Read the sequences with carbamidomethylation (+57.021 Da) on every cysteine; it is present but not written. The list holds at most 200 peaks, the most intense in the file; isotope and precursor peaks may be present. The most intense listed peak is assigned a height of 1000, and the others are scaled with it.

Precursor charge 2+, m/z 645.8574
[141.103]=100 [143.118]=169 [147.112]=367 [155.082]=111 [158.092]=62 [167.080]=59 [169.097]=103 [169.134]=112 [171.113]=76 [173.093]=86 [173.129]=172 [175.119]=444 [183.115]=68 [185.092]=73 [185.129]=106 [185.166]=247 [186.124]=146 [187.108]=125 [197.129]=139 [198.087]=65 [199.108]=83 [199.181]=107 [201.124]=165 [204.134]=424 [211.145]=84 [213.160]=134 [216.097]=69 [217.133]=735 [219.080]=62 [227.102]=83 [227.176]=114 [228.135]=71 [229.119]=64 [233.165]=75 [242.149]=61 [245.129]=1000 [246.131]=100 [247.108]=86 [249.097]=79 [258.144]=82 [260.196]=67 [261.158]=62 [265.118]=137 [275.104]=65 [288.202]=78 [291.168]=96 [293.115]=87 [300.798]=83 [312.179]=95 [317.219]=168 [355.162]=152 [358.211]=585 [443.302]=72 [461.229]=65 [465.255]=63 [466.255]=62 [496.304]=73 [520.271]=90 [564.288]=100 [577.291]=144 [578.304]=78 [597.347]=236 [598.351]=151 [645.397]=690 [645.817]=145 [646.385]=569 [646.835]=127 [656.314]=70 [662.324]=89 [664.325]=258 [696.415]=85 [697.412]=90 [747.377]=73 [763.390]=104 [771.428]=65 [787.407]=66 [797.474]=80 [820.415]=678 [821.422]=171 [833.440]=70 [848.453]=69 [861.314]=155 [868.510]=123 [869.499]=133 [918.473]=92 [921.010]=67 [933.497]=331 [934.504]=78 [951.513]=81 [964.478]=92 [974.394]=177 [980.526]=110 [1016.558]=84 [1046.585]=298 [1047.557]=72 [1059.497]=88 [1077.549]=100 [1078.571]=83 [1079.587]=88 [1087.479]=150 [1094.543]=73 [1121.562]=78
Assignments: 147.112 [y1 +K], 204.134 [y2 +G], 291.168 [y3 +S], 520.271 [y6 +GTA], 577.291 [y7 +G], 664.325 [y8 +S], 763.390 [y9 +V], 820.415 [y10 +G], 933.497 [y11 +I], 1046.585 [y12 +L], 245.129 [b2 +PF], 358.211 [b3 +L], 186.124 [y2-H2O], 187.108 [y2-NH3], 696.415 [b7-H2O], 217.133 [a2], 143.118 [internal IG-CO], 155.082 [internal TA-H2O], 171.113 [internal IG], 173.093 [internal TA], 198.087 [internal GGT-H2O], 199.181 [internal LI-CO], 216.097 [internal GGT], 227.176 [internal LI], 233.165 [internal FL-CO], 261.158 [internal FL], 246.131 [b2 13C], 821.422 [y10 13C], 934.504 [y11 13C]
Candidate: PFLIGVSGGTASGK
Reliability: very high, 99%
Mods: none | Formula: C58H95N15O18 | Backbone bonds with an ion: 10 of 13 | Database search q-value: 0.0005 | Cleavage: one end was not made by the enzyme

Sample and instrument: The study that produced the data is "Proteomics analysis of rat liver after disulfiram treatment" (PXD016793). The sample was sourced from Rattus norvegicus. Liver homogenized in sodium deoxycholate buffer, reduced/alkylated (TCEP, chloroacetamide), trypsin digested, SDB-RPS StageTip cleanup; nanoLC C18 120 min gradient, Q Exactive HF-X DDA top20 HCD positive mode; MaxQuant LFQ. The sample: strain: Sprague-Dawley; material: liver; treatment: disulfiram; dose: 100 mg/kg body weight; medium: standard diet; time: 12 weeks. The protease here was trypsin. Fragmentation type: HCD.